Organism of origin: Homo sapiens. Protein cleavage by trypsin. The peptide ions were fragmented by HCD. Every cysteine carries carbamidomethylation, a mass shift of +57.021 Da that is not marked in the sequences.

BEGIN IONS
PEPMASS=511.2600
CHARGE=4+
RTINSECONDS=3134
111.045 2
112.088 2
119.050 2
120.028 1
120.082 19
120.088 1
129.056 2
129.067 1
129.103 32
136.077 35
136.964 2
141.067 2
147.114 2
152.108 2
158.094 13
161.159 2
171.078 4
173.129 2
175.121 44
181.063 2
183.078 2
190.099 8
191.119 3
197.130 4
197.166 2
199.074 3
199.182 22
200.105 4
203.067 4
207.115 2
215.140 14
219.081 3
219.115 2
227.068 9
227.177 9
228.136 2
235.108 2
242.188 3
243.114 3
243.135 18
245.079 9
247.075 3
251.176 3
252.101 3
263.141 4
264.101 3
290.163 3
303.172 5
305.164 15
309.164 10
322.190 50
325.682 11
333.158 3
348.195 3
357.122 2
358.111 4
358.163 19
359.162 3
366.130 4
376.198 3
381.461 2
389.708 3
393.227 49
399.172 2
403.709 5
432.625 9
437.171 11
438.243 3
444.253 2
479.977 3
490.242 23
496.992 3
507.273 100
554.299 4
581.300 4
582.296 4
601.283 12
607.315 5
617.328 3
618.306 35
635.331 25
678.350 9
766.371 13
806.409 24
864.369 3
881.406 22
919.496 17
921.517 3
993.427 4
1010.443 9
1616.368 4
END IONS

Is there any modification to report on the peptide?
None to report.

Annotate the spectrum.
175.121	y1+ +R
322.190	y2+ +F
393.227	y3+ +A
507.273	y4+ +N
635.331	y5+ +Q
766.371	y6+ +M
881.406	y7+ +D
1010.443	y8+ +E
242.188	b2+ +IK
444.253	b4+ +SD
607.315	b5+ +Y
678.350	b6+ +A
806.409	b7+ +Q
403.709	b7++
919.496	b8+ +L
158.094	y1-NH3+
305.164	y2-NH3+
376.198	y3-NH3+
490.242	y4-NH3+
618.306	y5-NH3+
864.369	y7-NH3+
993.427	y8-NH3+
191.119	int. AF-CO
199.182	int. LL-CO
200.105	int. AQ
203.067	int. SD
207.115	int. YA-CO
215.140	int. LE-CO
219.081	int. DM-CO
219.115	int. AF
227.068	int. ED-H2O
227.177	int. LL
235.108	int. YA
243.135	int. LE
245.079	int. ED
247.075	int. DM
333.158	int. NAF
358.163	int. LED
366.130	int. SDY
437.171	int. SDYA
112.088	imm. R-NH3
120.082	imm. F
136.077	imm. Y

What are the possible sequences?
* IKSDYAQLLEDMQNAFR, high, 98%

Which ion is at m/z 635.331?
Peak m/z 635.331 -> y5+: the last 5 residues (QNAFR), charge 1+.

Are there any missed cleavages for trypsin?
Cleavage was missed after K2, for a total of 1.

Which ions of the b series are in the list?
b2, b4, b5, b6, b7 and b8.